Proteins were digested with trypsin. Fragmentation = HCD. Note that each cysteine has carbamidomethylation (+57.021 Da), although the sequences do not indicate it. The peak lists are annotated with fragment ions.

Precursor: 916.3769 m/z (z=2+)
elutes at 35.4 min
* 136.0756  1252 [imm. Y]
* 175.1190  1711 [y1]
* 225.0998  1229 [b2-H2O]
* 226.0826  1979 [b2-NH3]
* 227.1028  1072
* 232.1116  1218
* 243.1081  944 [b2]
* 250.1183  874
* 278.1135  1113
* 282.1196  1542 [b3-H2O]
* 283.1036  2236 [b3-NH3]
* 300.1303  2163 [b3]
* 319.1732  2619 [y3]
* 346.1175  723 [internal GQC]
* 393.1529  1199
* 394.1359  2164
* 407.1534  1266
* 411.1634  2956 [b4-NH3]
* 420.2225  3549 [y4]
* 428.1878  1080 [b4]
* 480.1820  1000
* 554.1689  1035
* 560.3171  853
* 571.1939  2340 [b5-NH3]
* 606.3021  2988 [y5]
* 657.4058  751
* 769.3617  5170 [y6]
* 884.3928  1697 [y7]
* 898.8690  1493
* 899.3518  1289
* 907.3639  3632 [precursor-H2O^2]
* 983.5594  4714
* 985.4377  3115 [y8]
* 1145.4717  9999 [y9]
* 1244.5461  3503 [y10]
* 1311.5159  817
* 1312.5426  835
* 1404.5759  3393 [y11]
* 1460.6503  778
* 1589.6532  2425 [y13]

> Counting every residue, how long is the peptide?
The peptide is 15 residues long.

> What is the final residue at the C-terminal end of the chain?
It is arginine (R).

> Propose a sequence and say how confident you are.
QNGQCVCTDYWTGSR, 0.99